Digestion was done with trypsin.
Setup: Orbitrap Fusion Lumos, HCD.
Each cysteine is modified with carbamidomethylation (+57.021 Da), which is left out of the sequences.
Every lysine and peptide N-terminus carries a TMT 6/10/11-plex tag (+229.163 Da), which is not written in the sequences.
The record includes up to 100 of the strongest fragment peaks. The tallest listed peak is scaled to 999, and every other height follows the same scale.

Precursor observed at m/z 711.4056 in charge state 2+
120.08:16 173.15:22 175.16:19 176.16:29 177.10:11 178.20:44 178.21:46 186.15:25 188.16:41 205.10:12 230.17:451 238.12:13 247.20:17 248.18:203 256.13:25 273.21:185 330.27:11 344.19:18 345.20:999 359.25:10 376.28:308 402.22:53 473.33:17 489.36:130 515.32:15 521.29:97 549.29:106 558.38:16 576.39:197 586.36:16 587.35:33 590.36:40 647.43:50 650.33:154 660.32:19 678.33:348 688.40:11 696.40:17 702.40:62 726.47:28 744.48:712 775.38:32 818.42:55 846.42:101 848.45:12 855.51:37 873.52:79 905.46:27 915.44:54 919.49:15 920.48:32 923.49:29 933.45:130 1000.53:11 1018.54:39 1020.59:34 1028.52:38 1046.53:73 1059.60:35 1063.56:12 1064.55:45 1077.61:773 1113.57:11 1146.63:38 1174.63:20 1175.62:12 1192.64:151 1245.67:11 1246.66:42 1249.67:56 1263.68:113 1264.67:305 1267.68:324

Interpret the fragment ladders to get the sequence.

With a charge of 2+, the precursor at m/z 711.4056 amounts to 1420.797 Da as a neutral molecule.

y ions read from the C-terminal end; the starting point is water plus a proton (19.018):
y1 376.28: +357.26 = K(+229.16)
y2 489.36: +113.08 = L/I
y3 576.39: +87.03 = S
y4 647.43: +71.04 = A
y5 744.48: +97.05 = P
y6 873.52: +129.04 = E
y7 1020.59: +147.07 = F
y8 1077.61: +57.02 = G
Step from the final y ion to the whole peptide (MH+): 344.19 = a gap consistent with D, after taking off the terminal +229.16

b ladder, read from the N-terminal end, beginning with a proton (1.007):
b1 345.20: +344.19 = a gap consistent with D, after taking off the terminal +229.16
b2 402.22: +57.02 = G
b3 549.29: +147.07 = F
b4 678.33: +129.04 = E
b5 775.38: +97.05 = P
b6 846.42: +71.04 = A
b7 933.45: +87.03 = S
b8 1046.53: +113.08 = L/I
What remains between the final b ion and the whole peptide (MH+, less water)? 357.26 = K(+229.16)

These steps get as far as [344.19]GFEPASLK, leaving the gaps open. Each L may be isoleucine.

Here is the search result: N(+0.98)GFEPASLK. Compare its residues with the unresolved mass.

Gap 344.19 -> (+229.16)-N(+0.98) (344.190)
Calculated mass 1420.797 Da; observed 1420.797 Da.

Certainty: 99%
Identified fragments:
m/z 345.20: b1
m/z 1077.61: y8
m/z 744.48: y5
m/z 230.17: intact tag
m/z 678.33: b4
m/z 376.28: y1
m/z 576.39: y3
m/z 650.33: a4
m/z 933.45: b7
m/z 489.36: y2
m/z 549.29: b3
m/z 846.42: b6
m/z 521.29: a3
m/z 873.52: y6
m/z 1046.53: b8
m/z 702.40: precursor-H2O^2+
m/z 818.42: a6
m/z 915.44: b7-H2O
m/z 402.22: b2
m/z 647.43: y4
m/z 1018.54: a8
m/z 1028.52: b8-H2O
m/z 855.51: y6-H2O
m/z 1059.60: y8-H2O
m/z 1020.59: y7
m/z 775.38: b5
m/z 726.47: y5-H2O
m/z 905.46: a7
m/z 256.13: PAS internal
m/z 660.32: b4-H2O
m/z 120.08: Imm-F
m/z 558.38: y3-H2O
m/z 238.12: PAS-H2O internal
m/z 205.10: GF internal
m/z 177.10: GF-CO internal
m/z 359.25: y1-NH3